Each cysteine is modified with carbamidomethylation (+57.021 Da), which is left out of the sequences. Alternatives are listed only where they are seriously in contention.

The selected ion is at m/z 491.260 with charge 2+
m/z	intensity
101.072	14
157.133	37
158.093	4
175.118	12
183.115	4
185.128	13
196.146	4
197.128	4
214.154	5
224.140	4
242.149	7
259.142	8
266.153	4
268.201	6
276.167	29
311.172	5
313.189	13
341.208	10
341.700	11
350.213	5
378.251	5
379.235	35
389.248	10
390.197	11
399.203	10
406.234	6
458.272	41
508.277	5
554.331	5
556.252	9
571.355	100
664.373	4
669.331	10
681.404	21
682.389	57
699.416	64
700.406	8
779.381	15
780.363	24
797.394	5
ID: ALQLS[+79.9663]LTR, 0.99
Modified residues: phosphorylation on S5; Chemical formula: C39H73N12O15P; Calculated monoisotopic mass: 980.5056 Da; Bonds covered: 6 of 7; Measured neutral mass: 980.505 Da; Residues whose order the peaks leave open: A1-L2
Peak assignments:
571.355,y5-H3PO4
699.416,y6-H3PO4
458.272,y4-H3PO4
157.133,a2
276.167,y2
780.363,y6-NH3
779.381,y6-H2O
101.072,imm(Q)
185.128,b2
313.189,b3
175.118,y1
390.197,y6-H2O²⁺
669.331,y5
389.248,y3
399.203,y6²⁺
556.252,y4
259.142,y2-NH3
242.149,LQ internal
797.394,y6
214.154,LQ-CO internal
350.213,y6-H3PO4²⁺
158.093,y1-NH3

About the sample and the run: Sample details: organism: Physcomitrella patens. Cleaved with trypsin. Acquisition was done on TripleTOF 5600.